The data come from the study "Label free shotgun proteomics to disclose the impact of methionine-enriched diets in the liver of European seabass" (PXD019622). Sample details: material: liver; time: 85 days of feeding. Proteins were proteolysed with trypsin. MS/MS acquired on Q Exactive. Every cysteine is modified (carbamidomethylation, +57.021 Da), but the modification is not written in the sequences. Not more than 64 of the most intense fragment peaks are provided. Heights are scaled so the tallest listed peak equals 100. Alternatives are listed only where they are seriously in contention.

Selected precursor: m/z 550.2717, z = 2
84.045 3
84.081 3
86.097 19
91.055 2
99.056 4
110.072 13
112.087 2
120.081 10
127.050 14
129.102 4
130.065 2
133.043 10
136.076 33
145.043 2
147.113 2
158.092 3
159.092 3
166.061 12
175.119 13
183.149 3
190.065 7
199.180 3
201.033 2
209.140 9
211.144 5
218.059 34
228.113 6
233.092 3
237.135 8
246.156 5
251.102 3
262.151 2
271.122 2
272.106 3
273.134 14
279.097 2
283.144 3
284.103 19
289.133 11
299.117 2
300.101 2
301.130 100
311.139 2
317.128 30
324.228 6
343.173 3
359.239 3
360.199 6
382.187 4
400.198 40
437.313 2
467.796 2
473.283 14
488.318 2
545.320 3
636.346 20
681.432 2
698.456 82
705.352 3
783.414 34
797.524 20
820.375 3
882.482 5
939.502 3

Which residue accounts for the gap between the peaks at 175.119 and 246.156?
Measured gap 71.037 versus residue mass 71.037: a match to alanine (A).

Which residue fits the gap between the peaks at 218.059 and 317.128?
For a gap of 99.069, the match is valine (V), with residue mass 99.068.

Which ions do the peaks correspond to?
imm L/I = 86.097 | imm R-NH3 = 112.087 | imm F = 120.081 | a_1 = 133.043 | imm Y = 136.076 | y_1-NH3 = 158.092 | y_1 = 175.119 | a_2 = 190.065 | b_2 = 218.059 | y_2 = 246.156 | a_3 = 289.133 | b_3-H2O = 299.117 | b_3 = 317.128 | y_3-NH3 = 343.173 | y_3 = 360.199 | y_4 = 473.283 | y_5 = 636.346 | y_6 = 783.414 | y_7 = 882.482 | y_8 = 939.502

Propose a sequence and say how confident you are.
CGVFYLNAR
P(correct): 99%
Not ruled out: -

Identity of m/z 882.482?
The peak at m/z 882.482 is y_7: the last 7 residues (VFYLNAR), charge 1+.

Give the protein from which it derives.
Thioredoxin reductase 1, cytoplasmic (LOC127358961, A0A8P4K6V0), residues 132 to 140.

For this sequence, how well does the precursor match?
The calculated m/z comes out at 550.2713, for an error of +0.7 ppm.

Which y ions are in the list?
y1, y2, y3, y4, y5, y6, y7 and y8.